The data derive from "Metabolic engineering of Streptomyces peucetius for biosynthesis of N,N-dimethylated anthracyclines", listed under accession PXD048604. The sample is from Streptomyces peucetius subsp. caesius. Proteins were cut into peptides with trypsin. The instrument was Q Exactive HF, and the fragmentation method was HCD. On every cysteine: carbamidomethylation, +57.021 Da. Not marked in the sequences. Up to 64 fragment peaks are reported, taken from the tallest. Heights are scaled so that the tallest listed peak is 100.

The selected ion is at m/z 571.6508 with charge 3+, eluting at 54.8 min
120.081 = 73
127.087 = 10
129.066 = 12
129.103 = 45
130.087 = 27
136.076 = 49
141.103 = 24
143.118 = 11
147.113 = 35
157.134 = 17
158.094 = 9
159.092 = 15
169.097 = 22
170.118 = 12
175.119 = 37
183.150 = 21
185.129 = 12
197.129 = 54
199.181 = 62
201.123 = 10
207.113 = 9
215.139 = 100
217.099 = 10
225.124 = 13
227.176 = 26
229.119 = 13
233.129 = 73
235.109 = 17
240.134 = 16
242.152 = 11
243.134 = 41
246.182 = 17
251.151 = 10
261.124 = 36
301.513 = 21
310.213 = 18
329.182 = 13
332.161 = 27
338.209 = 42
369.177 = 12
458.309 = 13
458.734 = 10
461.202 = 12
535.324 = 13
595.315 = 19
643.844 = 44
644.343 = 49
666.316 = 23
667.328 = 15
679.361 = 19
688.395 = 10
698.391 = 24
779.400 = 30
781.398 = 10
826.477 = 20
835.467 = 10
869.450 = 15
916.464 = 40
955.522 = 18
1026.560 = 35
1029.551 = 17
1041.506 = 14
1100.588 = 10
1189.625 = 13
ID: ELLAPYAEKYFAAVK, probability 99%
Mods: none
Monoisotopic mass: 1711.9185 Da
Precursor error: +7.0 ppm
Intensity explained: 49%
From protein: Aminopeptidase N (pepN, A0ABY6I568)
Explained peaks: immonium F 120.081, y1-H2O 129.103, y1-NH3 130.087, immonium Y 136.076, y1 147.113, a2 215.139, b2-H2O 225.124, internal AAV 242.152, b2 243.134, y2 246.182, internal AEK 329.182, internal APY 332.161, b3-H2O 338.209, internal PYAE 461.202, y5 535.324, y10^2+ 595.315, y11^2+ 643.844, y11^2+ M+1 644.343, y12^2+ 679.361, y6 698.391, y7 826.477, b8-H2O 869.450, y8 955.522, y9 1026.560, y10 1189.625